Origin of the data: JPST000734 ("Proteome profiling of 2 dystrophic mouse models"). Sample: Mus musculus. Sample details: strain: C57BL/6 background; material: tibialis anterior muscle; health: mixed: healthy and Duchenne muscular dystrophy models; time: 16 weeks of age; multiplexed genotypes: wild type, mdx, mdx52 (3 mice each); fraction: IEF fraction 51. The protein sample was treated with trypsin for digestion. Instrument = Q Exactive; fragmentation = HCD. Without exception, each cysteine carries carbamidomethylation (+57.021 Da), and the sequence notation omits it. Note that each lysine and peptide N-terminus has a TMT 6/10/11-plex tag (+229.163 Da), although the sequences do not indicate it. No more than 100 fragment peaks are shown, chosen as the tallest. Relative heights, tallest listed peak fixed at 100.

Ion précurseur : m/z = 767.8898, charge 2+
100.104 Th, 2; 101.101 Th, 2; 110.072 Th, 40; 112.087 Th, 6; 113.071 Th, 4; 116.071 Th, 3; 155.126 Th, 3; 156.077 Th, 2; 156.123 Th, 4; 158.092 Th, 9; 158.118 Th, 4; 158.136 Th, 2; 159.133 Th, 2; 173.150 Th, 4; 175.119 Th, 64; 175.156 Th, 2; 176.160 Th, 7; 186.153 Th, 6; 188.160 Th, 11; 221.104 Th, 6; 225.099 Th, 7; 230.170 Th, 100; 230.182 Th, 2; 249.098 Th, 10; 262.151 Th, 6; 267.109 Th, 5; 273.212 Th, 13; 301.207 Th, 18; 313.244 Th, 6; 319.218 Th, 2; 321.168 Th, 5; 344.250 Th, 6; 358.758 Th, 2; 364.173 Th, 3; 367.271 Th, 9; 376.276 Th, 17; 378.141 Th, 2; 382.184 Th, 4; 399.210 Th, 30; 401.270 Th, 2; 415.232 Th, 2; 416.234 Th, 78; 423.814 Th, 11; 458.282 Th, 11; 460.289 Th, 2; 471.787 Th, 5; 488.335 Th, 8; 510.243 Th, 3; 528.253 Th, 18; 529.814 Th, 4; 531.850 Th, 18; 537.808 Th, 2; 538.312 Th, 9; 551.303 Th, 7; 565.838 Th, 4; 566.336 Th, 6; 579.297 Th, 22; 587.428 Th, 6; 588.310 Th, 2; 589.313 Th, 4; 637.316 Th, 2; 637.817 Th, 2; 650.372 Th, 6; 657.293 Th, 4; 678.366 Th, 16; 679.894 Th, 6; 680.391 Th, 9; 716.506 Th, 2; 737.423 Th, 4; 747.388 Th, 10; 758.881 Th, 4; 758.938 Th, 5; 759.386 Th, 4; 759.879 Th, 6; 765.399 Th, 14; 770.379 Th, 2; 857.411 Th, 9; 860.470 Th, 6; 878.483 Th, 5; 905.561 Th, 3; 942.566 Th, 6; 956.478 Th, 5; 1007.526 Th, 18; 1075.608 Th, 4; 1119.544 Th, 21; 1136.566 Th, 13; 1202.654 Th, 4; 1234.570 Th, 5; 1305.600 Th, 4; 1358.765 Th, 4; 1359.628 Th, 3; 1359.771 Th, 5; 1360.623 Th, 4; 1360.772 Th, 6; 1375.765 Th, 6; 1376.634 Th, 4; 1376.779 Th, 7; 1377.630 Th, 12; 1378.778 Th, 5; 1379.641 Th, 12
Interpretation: ADYVSLEEHSR [99%]
Modified residues: only the fixed ones
Molecular formula: C63[13C]4H104N17[15N]O23
Theoretical neutral mass: 1533.7626 Da
Matched intensity: 64%
Measured neutral mass: 1533.765 Da
Order not fixed by the main ion series: none
Marked peaks: cleaved tag at 230.170, b2 at 416.234, y1 at 175.119, imm(H) at 110.072, y3 at 399.210, b3 at 579.297, y9 at 1119.544, b1 at 301.207, b7 at 1007.526, y4 at 528.253, b4 at 678.366, b5 at 765.399, a1 at 273.212, b8 at 1136.566, internal EH-H2O at 249.098, b5-H2O at 747.388, y7 at 857.411, y1-NH3 at 158.092, a3 at 551.303, internal HS at 225.099, y2 at 262.151, b6-H2O at 860.470, a4 at 650.372, imm(R-NH3) at 112.087, internal EH at 267.109, y10 at 1234.570, y8 at 956.478, b6 at 878.483, p-H2O^2+i at 759.386, y3-NH3 at 382.184, y5 at 657.293, p-H2O^2 at 758.881, y4-H2O at 510.243, y6 at 770.379, b9^2+i at 637.817, b9^2 at 637.316